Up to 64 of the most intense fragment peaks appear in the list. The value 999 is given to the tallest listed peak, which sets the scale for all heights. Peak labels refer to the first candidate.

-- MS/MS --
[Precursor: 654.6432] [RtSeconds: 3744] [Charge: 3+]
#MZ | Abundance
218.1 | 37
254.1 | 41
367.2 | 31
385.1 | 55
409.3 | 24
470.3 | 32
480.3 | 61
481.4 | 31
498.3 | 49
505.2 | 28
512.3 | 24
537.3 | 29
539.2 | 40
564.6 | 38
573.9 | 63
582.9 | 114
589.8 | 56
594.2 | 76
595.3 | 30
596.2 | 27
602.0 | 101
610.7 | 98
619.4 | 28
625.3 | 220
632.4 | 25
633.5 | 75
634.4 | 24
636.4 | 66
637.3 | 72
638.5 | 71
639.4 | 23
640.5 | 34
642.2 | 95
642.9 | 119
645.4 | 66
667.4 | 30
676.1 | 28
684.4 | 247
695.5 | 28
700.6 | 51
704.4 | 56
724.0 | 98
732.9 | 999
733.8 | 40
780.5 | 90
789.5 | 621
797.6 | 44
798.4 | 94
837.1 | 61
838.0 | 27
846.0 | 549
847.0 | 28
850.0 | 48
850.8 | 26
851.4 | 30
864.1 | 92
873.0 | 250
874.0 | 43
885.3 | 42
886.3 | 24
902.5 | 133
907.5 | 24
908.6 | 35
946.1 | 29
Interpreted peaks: 218.1 -> y2 +AK; 594.2 -> y6; 798.4 -> y8 +FG; 885.3 -> y9 +S; 732.9 -> y14(2+); 789.5 -> y15(2+) +L; 846.0 -> y16(2+) +I; 902.5 -> y17(2+) +I; 946.1 -> y18(2+) +S; 385.1 -> b4; 498.3 -> b5 +L; 582.9 -> b11(2+); 873.0 -> b17(2+); 724.0 -> y14-18(2+); 864.1 -> b17-18(2+); 780.5 -> y8-18 or y15-18(2+); 595.3 -> y6 M+1; 886.3 -> y9 M+1
Leading candidate: ASIILGQEQDSFGGGFDAK and a sodium ion in place of a proton (+21.982 Da), position not fixed by the fragments, very likely

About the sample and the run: Protein digestion was performed with trypsin. Spectra were acquired by CID fragmentation; the instrument was LTQ Orbitrap Velos. Expect fragment mass errors of up to 0.5 m/z.